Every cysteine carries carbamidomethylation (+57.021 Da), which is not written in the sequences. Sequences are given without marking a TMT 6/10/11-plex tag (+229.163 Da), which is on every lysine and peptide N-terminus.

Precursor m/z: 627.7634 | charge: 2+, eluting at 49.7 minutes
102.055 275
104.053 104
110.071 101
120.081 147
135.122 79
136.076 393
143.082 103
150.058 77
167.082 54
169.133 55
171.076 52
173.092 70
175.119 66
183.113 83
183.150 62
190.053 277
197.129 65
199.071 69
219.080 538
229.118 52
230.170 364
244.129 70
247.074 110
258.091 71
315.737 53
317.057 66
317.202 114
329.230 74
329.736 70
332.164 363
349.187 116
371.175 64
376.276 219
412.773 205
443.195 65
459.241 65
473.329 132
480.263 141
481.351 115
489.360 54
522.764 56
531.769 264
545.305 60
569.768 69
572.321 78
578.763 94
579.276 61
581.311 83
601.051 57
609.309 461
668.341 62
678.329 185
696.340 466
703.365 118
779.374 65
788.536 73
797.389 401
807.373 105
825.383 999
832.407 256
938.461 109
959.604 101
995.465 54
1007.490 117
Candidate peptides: {"SYESEIS(+79.97)M": "almost certain"}
Modifications: phosphorylation on S7
Share of listed intensity explained: 56%
Cleavages seen: 7 of 7
Protein: Hydroxylysine kinase (Hykk, Q5U5V2)
Residues: 369-376
Species: Mus musculus
Neutral mass: 1253.512 Da
Order not shown by the fragments: none
Ions assigned:
102.055 275 E immonium
104.053 104 M immonium
110.071 101 none
120.081 147 none
135.122 79 none
136.076 393 Y immonium
143.082 103 none
150.058 77 y1
167.082 54 none
169.133 55 none
171.076 52 none
173.092 70 none
175.119 66 none
183.113 83 none
183.150 62 none
190.053 277 none
197.129 65 none
199.071 69 none
219.080 538 y2-H3PO4
229.118 52 none
230.170 364 cleaved tag
244.129 70 none
247.074 110 none
258.091 71 none
315.737 53 none
317.057 66 y2
317.202 114 b1
329.230 74 none
329.736 70 none
332.164 363 y3-H3PO4
349.187 116 none
371.175 64 none
376.276 219 none
412.773 205 none
443.195 65 none
459.241 65 none
473.329 132 none
480.263 141 b2
481.351 115 none
489.360 54 none
522.764 56 none
531.769 264 none
545.305 60 none
569.768 69 none
572.321 78 none
578.763 94 none
579.276 61 none
581.311 83 a3
601.051 57 none
609.309 461 b3
668.341 62 a4
678.329 185 b4-H2O
696.340 466 b4
703.365 118 none
779.374 65 none
788.536 73 none
797.389 401 a5
807.373 105 b5-H2O
825.383 999 b5
832.407 256 none
938.461 109 b6
959.604 101 none
995.465 54 none
1007.490 117 b7-H3PO4

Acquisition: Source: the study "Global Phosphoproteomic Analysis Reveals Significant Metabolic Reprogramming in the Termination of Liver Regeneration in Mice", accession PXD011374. organism=Mus musculus. Experimental condition: material: liver; extract: phosphopeptides (IMAC enrichment). Digestion: trypsin. Mass spectrometer: Q Exactive Plus. Fragmentation method: HCD.